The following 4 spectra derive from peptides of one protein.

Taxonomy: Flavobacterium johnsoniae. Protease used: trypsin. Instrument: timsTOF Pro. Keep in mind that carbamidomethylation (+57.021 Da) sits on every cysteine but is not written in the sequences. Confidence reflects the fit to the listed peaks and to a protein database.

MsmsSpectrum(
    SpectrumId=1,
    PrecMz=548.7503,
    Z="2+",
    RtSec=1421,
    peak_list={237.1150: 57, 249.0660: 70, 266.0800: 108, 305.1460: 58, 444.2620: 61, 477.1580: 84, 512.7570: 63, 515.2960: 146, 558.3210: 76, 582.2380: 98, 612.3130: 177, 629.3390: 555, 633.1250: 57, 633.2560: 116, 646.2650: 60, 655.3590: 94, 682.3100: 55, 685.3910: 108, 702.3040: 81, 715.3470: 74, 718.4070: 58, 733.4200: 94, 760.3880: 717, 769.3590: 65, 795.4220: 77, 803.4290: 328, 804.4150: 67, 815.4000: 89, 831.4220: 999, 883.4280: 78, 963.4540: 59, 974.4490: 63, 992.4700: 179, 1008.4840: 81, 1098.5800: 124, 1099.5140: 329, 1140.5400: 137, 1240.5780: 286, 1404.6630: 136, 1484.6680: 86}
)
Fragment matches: {"y(2) +CS": 266.0800, "b(4)": 444.2620, "b(5) +A": 515.2960, "b(6) +N": 629.3390, "b(7) +M": 760.3880, "b(8) +A": 831.4220, "b(6)-NH3": 612.3130, "a(8)": 803.4290, "internal NMAC": 477.1580}
Shortlist:
* KAMLANMACS: confident

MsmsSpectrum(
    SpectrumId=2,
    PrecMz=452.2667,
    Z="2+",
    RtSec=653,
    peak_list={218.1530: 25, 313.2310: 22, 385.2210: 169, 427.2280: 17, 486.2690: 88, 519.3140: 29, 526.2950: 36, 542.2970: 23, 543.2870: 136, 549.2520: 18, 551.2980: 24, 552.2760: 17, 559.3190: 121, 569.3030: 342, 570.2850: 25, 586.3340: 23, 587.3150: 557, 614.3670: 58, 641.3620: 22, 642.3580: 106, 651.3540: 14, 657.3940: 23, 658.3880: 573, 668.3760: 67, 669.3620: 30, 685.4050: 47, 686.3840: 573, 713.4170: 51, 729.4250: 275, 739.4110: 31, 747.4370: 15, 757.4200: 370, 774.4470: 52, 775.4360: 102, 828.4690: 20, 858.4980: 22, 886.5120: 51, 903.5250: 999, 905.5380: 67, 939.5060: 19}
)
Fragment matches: {"y(2) +AK": 218.1530, "y(5) +TTV": 519.3140, "y(7) +IN[Deamidated]": 747.4370, "b(3) +RIN[Deamidated]": 385.2210, "b(4) +T": 486.2690, "b(5) +T": 587.3150, "b(6) +V": 686.3840, "b(7) +A": 757.4200, "y(7)-H2O": 729.4250, "b(5)-H2O": 569.3030, "b(5)-NH3": 570.2850, "b(6)-H2O": 668.3760, "b(6)-NH3": 669.3620, "b(7)-H2O": 739.4110, "a(5)": 559.3190, "a(6)": 658.3880, "parent": 903.5250}
Shortlist:
* RIN[Deamidated]TTVAK: confident

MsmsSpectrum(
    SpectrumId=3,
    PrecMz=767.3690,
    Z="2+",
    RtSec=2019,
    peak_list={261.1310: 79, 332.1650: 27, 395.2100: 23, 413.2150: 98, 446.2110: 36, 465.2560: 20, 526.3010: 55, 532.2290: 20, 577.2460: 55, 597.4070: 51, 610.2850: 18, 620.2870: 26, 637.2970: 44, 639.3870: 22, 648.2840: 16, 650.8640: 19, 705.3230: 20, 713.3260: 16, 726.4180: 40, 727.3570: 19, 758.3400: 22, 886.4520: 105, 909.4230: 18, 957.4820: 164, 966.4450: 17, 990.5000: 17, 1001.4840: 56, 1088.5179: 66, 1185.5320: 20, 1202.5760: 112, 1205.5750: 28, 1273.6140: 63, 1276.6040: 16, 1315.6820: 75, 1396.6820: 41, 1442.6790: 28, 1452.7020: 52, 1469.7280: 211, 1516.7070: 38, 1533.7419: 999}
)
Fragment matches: {"y(3) +EHK": 413.2150, "y(4) +I": 526.3010, "y(5) +L": 639.3870, "y(6) +S": 726.4180, "y(7) +C": 886.4520, "y(8) +A": 957.4820, "y(9) +M": 1088.5179, "y(10) +N": 1202.5760, "y(11) +A": 1273.6140, "y(11)++": 637.2970, "b(2) +M[Oxidation]L": 261.1310, "b(3) +A": 332.1650, "b(4) +N": 446.2110, "b(5) +M": 577.2460, "b(6) +A": 648.2840, "y(3)-H2O": 395.2100, "y(10)-NH3": 1185.5320}
Shortlist:
* M[Oxidation]LANMACSLIEHK: confident

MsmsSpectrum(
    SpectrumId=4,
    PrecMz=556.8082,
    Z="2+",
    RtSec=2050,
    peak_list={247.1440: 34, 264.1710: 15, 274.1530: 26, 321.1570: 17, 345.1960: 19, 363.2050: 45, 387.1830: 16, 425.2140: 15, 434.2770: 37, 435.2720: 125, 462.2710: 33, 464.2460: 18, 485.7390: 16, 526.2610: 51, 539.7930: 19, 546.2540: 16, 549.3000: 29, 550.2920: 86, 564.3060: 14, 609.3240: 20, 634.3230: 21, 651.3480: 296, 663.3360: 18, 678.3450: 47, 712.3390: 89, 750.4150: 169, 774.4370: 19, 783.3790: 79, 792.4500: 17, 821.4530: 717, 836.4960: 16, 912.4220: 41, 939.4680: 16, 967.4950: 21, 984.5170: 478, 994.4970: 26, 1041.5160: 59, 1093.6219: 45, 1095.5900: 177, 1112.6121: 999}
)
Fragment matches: {"y(3) +LFR": 435.2720, "y(5) +TD": 651.3480, "y(6) +V": 750.4150, "y(7) +A": 821.4530, "y(8) +Y": 984.5170, "b(3) +KYA": 363.2050, "b(4) +V": 462.2710, "b(6) +TD": 678.3450, "y(5)-NH3": 634.3230, "y(8)-NH3": 967.4950, "b(2)-H2O": 274.1530, "b(3)-H2O": 345.1960, "a(2)": 264.1710, "a(4)": 434.2770, "parent": 1112.6121}
Shortlist:
* KYAVTDLFR: confident

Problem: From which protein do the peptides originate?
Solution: Large ribosomal subunit protein bL17 (rplQ, A5FN14).

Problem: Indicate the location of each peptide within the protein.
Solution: KAMLANMACS (18-27), MLANMACSLIEHK (20-32), RINTTVAK (33-40), KYAVTDLFR (73-81).

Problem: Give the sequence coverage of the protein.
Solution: 32/163 residues (20%).